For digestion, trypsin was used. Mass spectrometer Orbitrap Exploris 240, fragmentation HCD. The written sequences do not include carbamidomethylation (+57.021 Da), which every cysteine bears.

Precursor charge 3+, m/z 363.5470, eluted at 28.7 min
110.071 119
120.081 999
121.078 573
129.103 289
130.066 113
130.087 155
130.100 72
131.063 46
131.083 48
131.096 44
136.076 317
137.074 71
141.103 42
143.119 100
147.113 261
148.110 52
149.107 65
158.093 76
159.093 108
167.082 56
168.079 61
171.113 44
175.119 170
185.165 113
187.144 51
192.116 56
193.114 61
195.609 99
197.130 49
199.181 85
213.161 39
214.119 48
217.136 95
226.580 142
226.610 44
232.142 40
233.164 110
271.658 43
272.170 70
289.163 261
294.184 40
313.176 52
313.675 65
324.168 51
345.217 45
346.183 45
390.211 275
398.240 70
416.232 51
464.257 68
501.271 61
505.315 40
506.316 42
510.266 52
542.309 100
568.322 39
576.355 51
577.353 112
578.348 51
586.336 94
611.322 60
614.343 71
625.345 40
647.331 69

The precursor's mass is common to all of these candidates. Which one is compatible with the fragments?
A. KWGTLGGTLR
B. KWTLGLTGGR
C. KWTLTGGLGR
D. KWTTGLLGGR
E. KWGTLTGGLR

B

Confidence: 99%
What each peak is: 158.093 = b2++ | 159.093 = W immonium | 175.119 = y1 | 195.609 = y4++ | 232.142 = y2 | 271.658 = y6-H2O++ | 289.163 = y3 | 390.211 = y4 | 416.232 = b3 | 542.309 = y6-H2O | 568.322 = b5-H2O | 586.336 = b5